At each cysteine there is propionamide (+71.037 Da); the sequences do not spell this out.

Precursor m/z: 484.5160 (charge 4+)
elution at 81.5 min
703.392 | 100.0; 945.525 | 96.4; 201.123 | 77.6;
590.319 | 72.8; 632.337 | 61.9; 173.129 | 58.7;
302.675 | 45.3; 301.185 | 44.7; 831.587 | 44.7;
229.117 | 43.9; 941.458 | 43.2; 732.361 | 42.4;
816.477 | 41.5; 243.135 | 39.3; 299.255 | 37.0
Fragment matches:
173.129: int(TV-CO)
201.123: int(TV)
229.117: int(VE)
243.135: b4^2+
590.319: y5
632.337: b5
703.392: y6
816.477: y7
945.525: y8
Proposed peptide: KLQDFASTVELLEEGKK [very likely, 90%]
Mods: none | Elemental formula: C86H143N21O29 | Matched intensity: 70% | Source protein: Myosin-11 (MYH11, A0A3Q1LWN6) | Residues: 1386-1402 | Protein's organism: Bos taurus | Measured neutral mass: 1934.035 Da | Residues the ladder does not order: K1-D4, A6-V9, E13-K17

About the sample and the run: The sample under study is from Bos taurus. Sample details: strain: German Holstein; material: kidney cortex and medulla; medium: total mixed ration, 15% crude protein. The sample was digested using trypsin. Note that the instrument was Q Exactive HF.